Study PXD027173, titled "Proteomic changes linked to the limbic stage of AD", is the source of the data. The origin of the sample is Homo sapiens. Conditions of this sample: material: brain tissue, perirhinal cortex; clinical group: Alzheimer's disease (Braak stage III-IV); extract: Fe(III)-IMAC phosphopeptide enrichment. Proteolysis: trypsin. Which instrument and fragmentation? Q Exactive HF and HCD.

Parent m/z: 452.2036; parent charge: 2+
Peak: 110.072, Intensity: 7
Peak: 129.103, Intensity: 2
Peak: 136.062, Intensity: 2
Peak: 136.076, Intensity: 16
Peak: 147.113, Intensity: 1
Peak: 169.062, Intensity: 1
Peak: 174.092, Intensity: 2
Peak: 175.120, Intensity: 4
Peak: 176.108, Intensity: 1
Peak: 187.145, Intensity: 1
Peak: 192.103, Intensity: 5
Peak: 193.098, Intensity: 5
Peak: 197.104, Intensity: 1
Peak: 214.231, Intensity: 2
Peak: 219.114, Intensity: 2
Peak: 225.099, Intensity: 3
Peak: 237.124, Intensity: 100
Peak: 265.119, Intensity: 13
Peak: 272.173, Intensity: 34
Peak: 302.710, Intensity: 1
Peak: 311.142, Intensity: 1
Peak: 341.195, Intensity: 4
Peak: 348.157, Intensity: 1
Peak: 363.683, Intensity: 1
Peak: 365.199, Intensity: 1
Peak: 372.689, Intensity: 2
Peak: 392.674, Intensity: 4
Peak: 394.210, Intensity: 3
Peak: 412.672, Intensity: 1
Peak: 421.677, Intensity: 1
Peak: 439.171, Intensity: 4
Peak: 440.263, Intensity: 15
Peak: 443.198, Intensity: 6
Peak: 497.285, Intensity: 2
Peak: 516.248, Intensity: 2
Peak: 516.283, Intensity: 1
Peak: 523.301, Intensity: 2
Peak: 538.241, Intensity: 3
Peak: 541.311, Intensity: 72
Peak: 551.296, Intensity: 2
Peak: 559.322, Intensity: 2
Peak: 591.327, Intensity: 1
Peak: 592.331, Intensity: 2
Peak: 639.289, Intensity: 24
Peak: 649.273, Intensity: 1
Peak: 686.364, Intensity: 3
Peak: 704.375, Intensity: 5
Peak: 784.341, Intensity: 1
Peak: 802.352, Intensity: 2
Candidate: TYTVS[Phospho]PR (near certain)
Elemental formula: C36H59N10O15P | Calculated mass: 902.3899 Da | Precursor mass error: +3.0 ppm | Backbone bonds with an ion: 6 of 6 | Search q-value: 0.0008 | Neutral mass: 902.393 Da | Order taken from the database: none
Peaks accounted for: 136.076 imm Y, 175.120 y1, 237.124 a2, 265.119 b2, 272.173 y2, 311.142 y5-H2O^2, 341.195 y3-H3PO4, 348.157 b3-H2O, 392.674 y6-H2O^2, 439.171 y3, 440.263 y4-H3PO4, 443.198 p-H2O^2, 538.241 y4, 541.311 y5-H3PO4, 639.289 y5, 704.375 y6-H3PO4, 784.341 y6-H2O, 802.352 y6